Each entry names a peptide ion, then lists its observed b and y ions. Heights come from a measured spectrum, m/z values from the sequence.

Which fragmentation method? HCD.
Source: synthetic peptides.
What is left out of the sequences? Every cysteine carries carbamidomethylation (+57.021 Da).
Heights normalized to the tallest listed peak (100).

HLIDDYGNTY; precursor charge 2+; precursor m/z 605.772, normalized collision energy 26
182.081	100	y1
251.150	23	b2
283.129	49	y2
515.235	46	b9++
594.288	31	b5
757.352	50	b6
814.373	61	b7
928.416	83	b8
1029.464	52	b9

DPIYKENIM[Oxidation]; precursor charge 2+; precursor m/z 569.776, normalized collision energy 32
166.053	100	y1
213.087	69	b2
279.137	24	y2
326.171	40	b3
393.180	8	y3
430.711	2	b7++
463.736	1	y7++
489.234	11	b4
512.263	12	y8++
522.223	7	y4
617.329	2	b5
650.318	37	y5
746.372	10	b6
813.381	84	y6
860.415	18	b7
926.465	23	y7
973.499	6	b8

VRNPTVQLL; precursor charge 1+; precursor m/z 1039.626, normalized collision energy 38
132.102	11	y1
256.177	94	b2
370.220	100	b3
568.320	23	b5
667.389	18	b6
670.413	18	y6
795.447	38	b7
908.531	22	b8
940.557	11	y8

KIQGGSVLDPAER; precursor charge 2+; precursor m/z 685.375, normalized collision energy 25
175.119	5	y1
242.186	5	b2
304.162	1	y2
370.245	6	b3
375.199	1	y3
427.266	1	b4
472.246	100	y9++
472.251	100	y4
484.288	1	b5
564.786	9	y11++
571.320	3	b6
587.278	5	y5
621.328	6	y12++
670.388	4	b7
700.362	9	y6
783.472	3	b8
799.431	4	y7
886.463	3	y8
898.499	60	b9
943.484	4	y9
1000.506	19	y10
1066.589	1	b11
1128.564	17	y11
1195.632	3	b12
1241.648	6	y12